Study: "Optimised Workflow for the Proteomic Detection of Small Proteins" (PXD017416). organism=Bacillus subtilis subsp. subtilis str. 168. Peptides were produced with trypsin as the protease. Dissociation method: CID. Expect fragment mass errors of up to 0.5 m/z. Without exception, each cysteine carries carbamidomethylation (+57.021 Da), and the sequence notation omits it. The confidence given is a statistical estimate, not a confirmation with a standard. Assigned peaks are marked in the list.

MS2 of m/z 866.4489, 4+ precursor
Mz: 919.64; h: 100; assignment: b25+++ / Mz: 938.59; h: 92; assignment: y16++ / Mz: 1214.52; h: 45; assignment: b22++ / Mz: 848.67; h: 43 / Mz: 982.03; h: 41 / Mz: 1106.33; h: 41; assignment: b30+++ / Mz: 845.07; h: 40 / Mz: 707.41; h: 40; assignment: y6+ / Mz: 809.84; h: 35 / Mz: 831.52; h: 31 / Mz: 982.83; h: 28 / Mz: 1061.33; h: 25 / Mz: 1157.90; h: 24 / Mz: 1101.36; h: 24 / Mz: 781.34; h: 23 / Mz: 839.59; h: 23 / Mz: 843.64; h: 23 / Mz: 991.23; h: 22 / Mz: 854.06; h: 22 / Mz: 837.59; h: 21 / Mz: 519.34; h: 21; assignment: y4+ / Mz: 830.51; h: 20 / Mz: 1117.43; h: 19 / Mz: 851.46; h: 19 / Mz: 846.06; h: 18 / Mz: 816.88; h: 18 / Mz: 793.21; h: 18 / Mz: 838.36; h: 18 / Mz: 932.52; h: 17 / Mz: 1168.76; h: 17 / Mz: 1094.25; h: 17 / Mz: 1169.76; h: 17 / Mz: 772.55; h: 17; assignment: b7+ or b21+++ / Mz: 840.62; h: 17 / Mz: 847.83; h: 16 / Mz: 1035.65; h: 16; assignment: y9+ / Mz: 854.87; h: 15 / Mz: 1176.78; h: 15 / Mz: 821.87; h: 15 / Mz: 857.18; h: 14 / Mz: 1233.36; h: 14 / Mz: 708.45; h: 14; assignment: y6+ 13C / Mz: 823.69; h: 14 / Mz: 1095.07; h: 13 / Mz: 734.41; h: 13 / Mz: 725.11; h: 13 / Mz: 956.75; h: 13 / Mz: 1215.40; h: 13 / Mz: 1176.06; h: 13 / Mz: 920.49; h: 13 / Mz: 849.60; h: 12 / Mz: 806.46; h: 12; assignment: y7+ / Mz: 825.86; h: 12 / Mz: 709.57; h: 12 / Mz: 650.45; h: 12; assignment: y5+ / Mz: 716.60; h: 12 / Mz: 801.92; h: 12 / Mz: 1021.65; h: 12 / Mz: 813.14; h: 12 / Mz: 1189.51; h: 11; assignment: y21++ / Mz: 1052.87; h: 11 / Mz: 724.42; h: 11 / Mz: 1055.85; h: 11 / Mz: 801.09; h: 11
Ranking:
1. VR[+0.9840]GMDIVIVTTANTDEEARELLTQVGMPFQK - very weak, 15%
2. VRGMDIVIVTTANTDEEARELLTQVGMPFQK selected as M+1 - very weak, 10%
3. VRGMDIVIVTTANTDEEAR[+0.9840]ELLTQVGMPFQK - very weak, 10%
Measured neutral mass: 3461.766 Da